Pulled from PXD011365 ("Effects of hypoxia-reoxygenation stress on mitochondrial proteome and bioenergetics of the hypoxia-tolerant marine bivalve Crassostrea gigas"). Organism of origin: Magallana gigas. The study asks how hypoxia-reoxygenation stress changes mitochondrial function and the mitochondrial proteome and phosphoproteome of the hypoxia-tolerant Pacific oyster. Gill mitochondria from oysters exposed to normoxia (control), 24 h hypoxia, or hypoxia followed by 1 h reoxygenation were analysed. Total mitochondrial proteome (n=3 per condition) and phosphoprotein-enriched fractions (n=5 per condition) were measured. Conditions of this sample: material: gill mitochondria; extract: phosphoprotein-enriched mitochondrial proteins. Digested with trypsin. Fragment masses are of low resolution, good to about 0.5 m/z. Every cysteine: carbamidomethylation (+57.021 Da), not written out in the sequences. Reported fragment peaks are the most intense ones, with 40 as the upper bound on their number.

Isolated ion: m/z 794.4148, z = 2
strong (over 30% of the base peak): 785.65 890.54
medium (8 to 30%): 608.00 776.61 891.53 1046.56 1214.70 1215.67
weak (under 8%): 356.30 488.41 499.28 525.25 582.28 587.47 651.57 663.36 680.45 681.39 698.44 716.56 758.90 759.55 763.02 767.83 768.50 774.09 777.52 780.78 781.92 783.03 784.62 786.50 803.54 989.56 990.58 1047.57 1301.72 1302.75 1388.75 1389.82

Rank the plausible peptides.
QASSPAGVSSEVEVLK, 99%

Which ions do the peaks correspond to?
488.41 is y_4, 525.25 is b_6-NH3, 582.28 is b_7-NH3, 587.47 is y_5, 608.00 is y_12++, 651.57 is y_13++, 680.45 is b_8-H2O, 681.39 is b_8-NH3, 716.56 is y_6, 768.50 is b_9-NH3, 785.65 is parent-H2O++, 803.54 is y_7, 890.54 is y_8, 891.53 is y_8 isotope, 989.56 is y_9, 990.58 is y_9 isotope, 1046.56 is y_10, 1047.57 is y_10 isotope, 1214.70 is y_12, 1215.67 is y_12 isotope, 1301.72 is y_13, 1302.75 is y_13 isotope, 1388.75 is y_14, 1389.82 is y_14 isotope

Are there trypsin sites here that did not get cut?
No.

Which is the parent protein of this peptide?
SAM domain-containing protein (A0A8W8N424), residues 140 to 155; the same sequence is also encoded elsewhere (other genes: 2).